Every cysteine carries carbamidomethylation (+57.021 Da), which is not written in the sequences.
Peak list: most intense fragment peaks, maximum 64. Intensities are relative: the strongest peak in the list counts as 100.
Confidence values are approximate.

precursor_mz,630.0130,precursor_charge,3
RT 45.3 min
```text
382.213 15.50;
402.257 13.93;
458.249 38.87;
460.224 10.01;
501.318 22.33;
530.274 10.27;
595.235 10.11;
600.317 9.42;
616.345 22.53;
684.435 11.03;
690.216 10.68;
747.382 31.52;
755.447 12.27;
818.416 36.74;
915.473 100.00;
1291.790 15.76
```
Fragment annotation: 501.318 -> y4, 616.345 -> y5 +D, 747.382 -> y6 +M, 818.416 -> y7 +A, 915.473 -> y8 +P, 755.447 -> b8
Best candidate: LIFPGVGAFAPAMDVLNR
Estimated confidence: 0.90
Competing matches: n/a
Molecular formula: C88H138N22O22S
Share of listed intensity explained: 61%
Backbone bonds with an ion: 6 of 17

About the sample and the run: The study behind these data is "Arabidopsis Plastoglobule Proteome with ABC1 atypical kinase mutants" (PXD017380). The specimen is from Arabidopsis thaliana. Recorded for this sample: strain: Col-0; time: 2.5 weeks growth; medium: soil, 16 hour photoperiod. Protease for the digest: trypsin. Data were collected on Q Exactive.